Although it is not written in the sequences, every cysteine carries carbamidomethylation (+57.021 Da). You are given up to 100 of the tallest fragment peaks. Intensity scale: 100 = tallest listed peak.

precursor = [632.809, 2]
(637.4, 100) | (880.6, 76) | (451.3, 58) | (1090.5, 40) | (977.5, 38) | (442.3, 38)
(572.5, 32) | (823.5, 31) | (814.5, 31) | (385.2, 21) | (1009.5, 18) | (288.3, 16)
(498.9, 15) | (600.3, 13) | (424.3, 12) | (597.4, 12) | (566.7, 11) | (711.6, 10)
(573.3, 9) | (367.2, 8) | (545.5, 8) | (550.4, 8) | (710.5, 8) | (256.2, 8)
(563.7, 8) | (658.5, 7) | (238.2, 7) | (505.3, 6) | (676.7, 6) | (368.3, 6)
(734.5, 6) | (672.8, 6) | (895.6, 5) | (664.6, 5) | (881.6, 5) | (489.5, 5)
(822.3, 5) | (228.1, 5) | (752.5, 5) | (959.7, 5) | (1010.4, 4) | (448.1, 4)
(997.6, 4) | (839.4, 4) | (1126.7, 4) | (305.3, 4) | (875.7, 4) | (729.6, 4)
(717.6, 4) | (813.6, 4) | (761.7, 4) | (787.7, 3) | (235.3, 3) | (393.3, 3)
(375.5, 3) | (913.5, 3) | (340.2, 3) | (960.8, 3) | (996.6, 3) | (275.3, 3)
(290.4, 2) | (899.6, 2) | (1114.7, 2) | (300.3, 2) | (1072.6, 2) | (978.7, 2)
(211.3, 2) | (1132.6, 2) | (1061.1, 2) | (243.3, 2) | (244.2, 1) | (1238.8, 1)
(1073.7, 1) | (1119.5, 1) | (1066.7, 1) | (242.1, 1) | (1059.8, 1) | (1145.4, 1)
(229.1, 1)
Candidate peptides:
#1 [+27.9949]-NLEGWWYIR	fairly confident
Molecular formula: C61H81N15O15; Matched intensity: 66%; Backbone bonds with an ion: 7 of 8; Protein: SH3 and PX domain-containing protein 2A (SH3PXD2A, Q5TCZ1); Position in protein: 299-307; Precursor neutral mass: 1263.603 Da
Ion assignments:
228.1 → a2
238.2 → b2-H2O
256.2 → b2
288.3 → y2
367.2 → b3-H2O
385.2 → b3
424.3 → b4-H2O
442.3 → b4
451.3 → y3
505.3 → y7++
600.3 → a5
637.4 → y4
814.5 → b6
823.5 → y5
880.6 → y6
881.6 → y6 isotope
977.5 → b7
1009.5 → y7
1010.4 → y7 isotope
1072.6 → b8-H2O
1073.7 → b8-H2O isotope
1090.5 → b8

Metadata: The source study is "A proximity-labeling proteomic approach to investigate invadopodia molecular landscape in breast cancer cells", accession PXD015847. The biological material was derived from Homo sapiens. Sample details: strain: MDA-MB-231; material: cells; extract: avidin pulldown of biotinylated proteins. Cleaved with trypsin. Instrument of acquisition: LTQ Orbitrap Velos. Fragment m/z values are accurate only to about 0.5.